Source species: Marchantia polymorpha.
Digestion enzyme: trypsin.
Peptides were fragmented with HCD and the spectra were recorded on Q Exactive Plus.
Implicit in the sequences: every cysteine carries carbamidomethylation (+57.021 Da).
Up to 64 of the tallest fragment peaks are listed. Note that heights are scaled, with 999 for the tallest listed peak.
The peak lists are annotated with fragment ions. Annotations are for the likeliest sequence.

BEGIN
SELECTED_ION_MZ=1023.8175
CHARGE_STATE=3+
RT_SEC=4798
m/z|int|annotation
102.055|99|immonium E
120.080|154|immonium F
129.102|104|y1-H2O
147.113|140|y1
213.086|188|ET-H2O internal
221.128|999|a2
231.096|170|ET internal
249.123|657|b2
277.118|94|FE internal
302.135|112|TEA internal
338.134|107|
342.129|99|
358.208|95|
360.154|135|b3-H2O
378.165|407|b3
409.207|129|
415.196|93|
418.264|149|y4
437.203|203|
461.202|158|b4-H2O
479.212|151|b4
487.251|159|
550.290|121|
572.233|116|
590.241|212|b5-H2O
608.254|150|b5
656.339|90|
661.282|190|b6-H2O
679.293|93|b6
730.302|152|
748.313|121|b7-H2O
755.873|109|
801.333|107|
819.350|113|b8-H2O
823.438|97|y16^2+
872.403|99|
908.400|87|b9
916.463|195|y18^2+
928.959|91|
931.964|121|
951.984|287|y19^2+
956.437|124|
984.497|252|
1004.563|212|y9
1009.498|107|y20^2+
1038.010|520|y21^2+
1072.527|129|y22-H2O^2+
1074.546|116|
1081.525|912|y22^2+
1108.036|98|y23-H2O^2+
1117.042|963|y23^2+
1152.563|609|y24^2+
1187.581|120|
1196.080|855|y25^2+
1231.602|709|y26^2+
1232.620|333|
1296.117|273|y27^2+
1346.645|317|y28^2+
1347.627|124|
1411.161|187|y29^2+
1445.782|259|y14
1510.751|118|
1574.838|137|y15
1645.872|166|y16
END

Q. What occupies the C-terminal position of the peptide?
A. Lysine [K].

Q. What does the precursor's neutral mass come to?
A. A neutral mass of 3068.431 Da follows from (m/z − 1.00728) × 3.

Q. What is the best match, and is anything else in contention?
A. TFETEASAASGDAGEAEGGVEVSKEELSALK (0.99)

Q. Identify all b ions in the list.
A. b2, b3, b4, b5, b6 and b9.

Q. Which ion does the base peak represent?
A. The peak at m/z 221.128 is assigned to a2, which represents the first 2 residues (TF), charge 1+, minus CO.